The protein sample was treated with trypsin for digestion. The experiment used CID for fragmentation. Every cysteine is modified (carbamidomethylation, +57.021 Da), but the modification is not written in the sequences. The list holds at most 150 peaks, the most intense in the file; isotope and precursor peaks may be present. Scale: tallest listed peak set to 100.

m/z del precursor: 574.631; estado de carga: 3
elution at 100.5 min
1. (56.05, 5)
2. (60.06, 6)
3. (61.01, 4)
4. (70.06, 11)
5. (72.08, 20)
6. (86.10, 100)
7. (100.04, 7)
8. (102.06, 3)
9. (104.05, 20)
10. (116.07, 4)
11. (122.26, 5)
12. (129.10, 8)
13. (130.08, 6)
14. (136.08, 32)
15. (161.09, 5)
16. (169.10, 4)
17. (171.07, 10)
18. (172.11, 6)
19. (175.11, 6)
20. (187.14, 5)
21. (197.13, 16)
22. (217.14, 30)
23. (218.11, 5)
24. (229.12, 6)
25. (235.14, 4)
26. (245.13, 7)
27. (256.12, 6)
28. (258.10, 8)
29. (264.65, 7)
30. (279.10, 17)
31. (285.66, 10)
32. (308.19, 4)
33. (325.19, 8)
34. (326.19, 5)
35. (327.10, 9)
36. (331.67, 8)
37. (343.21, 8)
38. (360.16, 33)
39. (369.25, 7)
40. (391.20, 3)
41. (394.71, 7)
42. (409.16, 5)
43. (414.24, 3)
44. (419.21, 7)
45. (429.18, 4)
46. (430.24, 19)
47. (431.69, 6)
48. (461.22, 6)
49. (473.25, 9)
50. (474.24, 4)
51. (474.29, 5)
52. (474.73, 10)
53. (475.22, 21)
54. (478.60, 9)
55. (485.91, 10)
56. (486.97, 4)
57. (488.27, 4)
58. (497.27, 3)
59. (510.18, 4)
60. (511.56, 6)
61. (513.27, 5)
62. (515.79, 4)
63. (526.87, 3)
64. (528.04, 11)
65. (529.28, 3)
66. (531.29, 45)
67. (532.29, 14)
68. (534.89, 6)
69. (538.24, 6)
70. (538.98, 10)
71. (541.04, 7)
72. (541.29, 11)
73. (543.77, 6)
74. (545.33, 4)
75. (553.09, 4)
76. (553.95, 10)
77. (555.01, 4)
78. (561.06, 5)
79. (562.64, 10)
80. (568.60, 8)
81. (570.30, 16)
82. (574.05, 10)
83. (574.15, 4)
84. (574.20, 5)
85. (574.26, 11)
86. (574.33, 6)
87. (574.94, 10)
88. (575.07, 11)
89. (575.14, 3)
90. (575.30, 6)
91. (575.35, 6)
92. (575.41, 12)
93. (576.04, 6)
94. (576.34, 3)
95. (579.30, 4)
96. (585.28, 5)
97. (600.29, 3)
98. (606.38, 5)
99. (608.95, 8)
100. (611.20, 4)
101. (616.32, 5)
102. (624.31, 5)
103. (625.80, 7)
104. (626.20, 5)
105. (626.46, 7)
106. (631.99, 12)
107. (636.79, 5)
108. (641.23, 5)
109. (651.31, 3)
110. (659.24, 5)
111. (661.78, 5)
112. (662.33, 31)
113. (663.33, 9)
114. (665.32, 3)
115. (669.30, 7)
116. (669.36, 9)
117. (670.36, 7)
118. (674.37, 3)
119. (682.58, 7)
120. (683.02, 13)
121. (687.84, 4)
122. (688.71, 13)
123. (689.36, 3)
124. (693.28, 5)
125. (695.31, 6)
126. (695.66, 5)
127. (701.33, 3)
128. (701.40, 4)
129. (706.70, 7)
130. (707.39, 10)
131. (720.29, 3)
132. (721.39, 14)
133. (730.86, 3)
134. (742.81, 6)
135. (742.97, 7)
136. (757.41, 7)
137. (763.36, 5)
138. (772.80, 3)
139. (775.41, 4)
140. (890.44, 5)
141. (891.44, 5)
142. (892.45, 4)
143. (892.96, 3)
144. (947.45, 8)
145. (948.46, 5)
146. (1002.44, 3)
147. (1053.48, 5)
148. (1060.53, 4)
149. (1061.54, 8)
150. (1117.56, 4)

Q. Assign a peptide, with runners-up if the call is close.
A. MLDLPVYDLMTSPAR
Confidence: confident, 99%
Runners-up: none in contention

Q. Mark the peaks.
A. imm. P (70.06), imm. V (72.08), imm. L/I (86.10), imm. M (104.05), imm. Y (136.08), int PA (169.10), y3^2 (172.11), a2 (217.14), b2 (245.13), int YD (279.10), y6^2 (331.67), y3 (343.21), b3 (360.16), y4 (430.24), b4 (473.25), int PVYD (475.22), y5-H2O (513.27), y5 (531.29), b5 (570.30), y11-H2O^2 (616.32), y6 (662.33), y6 isotope (663.33), b6 (669.36), b6 isotope (670.36), y13-NH3^2 (730.86), y7-H2O (757.41), y7 (775.41), y8 (890.44), y8 isotope (891.44), b8 (947.45), b8 isotope (948.46), y9 (1053.48), b9 (1060.53)

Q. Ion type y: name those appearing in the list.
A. y3, y4, y5, y6, y7, y8 and y9.

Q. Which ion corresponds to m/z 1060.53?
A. m/z 1060.53 is due to b9, that is, the first 9 residues (MLDLPVYDL), charge 1+.